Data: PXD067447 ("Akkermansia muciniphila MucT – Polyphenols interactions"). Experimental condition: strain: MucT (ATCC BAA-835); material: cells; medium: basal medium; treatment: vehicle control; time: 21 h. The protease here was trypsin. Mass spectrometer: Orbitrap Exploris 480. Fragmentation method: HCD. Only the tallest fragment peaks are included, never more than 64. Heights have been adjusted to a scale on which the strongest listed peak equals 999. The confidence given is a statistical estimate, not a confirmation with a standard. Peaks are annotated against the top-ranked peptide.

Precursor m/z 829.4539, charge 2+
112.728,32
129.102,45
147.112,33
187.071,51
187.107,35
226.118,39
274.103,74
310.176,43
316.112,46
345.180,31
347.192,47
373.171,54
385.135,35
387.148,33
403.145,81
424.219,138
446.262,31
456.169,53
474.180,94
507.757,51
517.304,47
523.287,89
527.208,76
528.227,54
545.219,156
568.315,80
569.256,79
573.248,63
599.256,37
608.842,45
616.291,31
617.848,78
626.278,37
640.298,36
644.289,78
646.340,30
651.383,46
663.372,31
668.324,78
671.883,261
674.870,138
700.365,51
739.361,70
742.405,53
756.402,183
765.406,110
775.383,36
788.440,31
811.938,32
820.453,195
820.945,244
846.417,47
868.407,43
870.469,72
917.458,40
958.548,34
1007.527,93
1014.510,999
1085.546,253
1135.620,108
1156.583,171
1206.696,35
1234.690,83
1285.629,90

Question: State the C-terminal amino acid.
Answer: That is lysine (K).

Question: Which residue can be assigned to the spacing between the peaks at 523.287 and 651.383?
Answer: Gap 128.096: lysine (K), residue mass 128.095.

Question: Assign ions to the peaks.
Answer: 147.112 y1 | 310.176 y2 | 424.219 y3 | 523.287 y4 | 651.383 y5 | 788.440 y6 | 958.548 y8 | 671.883 y11++ | 700.365 b6 | 870.469 b8 | 1007.527 b9 | 1135.620 b10 | 568.315 b10++ | 1234.690 b11 | 617.848 b11++ | 674.870 b12++ | 756.402 b13++ | 129.102 y1-H2O | 663.372 y11-NH3++ | 608.842 b11-H2O++ | 1206.696 a11 | 820.453 p-H2O++ | 820.945 p-NH3++

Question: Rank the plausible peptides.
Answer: {"SLDLRDGIHKVNYK": "99%"}
Probable co-eluting peptide: VSGEEAAPAAEEAVAEK, 2+, precursor 829.40. Ions: 187.107 b2 | 347.192 y3 | 373.171 b4 | 446.262 y4 | 573.248 b6 | 644.289 b7 | 646.340 y6 | 775.383 y7 | 846.417 y8 | 917.458 y9 | 1014.510 y10 | 1085.546 y11 | 1156.583 y12 | 1285.629 y13